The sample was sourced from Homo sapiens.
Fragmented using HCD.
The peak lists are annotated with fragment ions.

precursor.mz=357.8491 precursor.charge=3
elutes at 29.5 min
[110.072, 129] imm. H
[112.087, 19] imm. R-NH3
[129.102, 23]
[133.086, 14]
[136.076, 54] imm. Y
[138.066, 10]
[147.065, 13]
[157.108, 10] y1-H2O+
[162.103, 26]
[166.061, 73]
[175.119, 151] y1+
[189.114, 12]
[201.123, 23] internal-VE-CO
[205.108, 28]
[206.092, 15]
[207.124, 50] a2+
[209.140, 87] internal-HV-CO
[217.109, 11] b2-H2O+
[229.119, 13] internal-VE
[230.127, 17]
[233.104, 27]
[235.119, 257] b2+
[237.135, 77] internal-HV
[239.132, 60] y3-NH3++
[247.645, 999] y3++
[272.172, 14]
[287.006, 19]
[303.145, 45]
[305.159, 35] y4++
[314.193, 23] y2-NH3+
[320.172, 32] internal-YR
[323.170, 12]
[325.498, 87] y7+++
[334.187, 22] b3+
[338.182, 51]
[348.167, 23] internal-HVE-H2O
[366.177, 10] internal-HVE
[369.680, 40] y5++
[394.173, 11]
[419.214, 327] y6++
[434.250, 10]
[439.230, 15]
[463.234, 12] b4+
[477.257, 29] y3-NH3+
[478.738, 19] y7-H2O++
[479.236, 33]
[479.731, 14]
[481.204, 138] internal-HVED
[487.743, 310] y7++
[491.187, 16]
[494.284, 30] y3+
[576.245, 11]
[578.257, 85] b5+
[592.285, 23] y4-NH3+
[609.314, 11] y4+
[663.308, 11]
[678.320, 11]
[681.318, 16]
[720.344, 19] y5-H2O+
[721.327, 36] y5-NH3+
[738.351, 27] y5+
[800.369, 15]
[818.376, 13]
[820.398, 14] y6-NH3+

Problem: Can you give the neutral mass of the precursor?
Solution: In daltons, 1070.525, from (m/z − 1.00728) × 3.

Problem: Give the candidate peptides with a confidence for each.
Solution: PHVEDYRR
P(correct): 99%
Runners-up: none